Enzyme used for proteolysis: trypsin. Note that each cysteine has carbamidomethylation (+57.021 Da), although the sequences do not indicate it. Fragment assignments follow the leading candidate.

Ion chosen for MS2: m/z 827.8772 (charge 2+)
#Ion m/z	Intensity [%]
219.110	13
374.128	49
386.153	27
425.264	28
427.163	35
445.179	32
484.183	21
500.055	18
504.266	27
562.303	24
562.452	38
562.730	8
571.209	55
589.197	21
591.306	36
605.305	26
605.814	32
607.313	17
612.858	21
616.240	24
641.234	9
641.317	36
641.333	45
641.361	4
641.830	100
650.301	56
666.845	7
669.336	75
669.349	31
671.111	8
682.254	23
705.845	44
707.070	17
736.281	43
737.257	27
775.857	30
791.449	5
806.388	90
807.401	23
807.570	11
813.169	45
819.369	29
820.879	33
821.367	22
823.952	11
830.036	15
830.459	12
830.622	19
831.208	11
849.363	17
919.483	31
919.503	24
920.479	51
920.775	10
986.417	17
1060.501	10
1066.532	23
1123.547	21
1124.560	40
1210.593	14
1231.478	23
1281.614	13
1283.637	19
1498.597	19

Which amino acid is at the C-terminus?
Arginine [R].

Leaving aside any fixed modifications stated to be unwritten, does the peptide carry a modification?
None to report.

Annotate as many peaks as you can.
y3: 425.26
y5: 669.34
y6: 806.39
y7: 919.48
y8: 1066.53
y9: 1123.55
y10: 1210.59
y10^2: 605.81
y11: 1281.61
y11^2: 641.32
y12^2: 705.85
b7: 736.28
b8: 849.36
b9: 986.42
b6-18: 571.21
a8: 821.37
precursor-17^2: 819.37

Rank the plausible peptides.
{"DEEASGFIHEDHLR": 0.99}

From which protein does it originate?
Myosin regulatory light polypeptide 9 (Myl9, Q9CQ19), residues 111 to 124.

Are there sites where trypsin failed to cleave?
No missed sites.